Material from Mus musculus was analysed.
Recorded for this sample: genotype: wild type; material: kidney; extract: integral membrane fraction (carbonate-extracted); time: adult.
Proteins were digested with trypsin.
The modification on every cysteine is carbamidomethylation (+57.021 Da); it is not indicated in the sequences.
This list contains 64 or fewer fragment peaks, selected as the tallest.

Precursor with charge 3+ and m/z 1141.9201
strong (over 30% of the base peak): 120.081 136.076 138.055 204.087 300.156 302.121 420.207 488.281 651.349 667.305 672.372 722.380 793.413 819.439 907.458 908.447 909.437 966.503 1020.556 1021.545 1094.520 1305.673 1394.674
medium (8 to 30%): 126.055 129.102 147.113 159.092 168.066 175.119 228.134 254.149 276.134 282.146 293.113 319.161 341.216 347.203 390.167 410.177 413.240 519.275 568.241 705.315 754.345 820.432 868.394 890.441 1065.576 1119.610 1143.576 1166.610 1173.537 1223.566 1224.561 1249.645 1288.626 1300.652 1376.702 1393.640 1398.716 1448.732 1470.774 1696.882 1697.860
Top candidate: YEFQVSPVGDGLAALGTLVLGLEWPYEVTN[Deamidated]GK (0.85)
PTMs: deamidation on N30
Molecular formula: C159H239N35O49
Theoretical neutral mass: 3422.7286 Da
Error: +2.9 ppm
Explained intensity: 35%
Backbone bonds with an ion: 12 of 31
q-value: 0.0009
Source protein: Integrin alpha-3 (Itga3, Q62470)
Protein's organism: Mus musculus
Observed mass: 3422.738 Da
Stretches of unproven order: Y1-E2, F3-Q4, P7-L20, G21-L22, P25-E27, N30-G31
Annotation:
120.081  Imm-F
129.102  y_1-H2O
136.076  Imm-Y
147.113  y_1
159.092  Imm-W
254.149  internal PVG
282.146  internal GLE-H2O
293.113  b_2
300.156  internal GLE
319.161  y_3
390.167  internal PYE
413.240  internal LGLE
420.207  y_4
519.275  y_5
568.241  b_4
667.305  b_5
754.345  b_6
890.441  y_8-H2O
908.447  y_8
1094.520  y_9
1223.566  y_10
1224.561  y_10 isotope
1393.640  y_12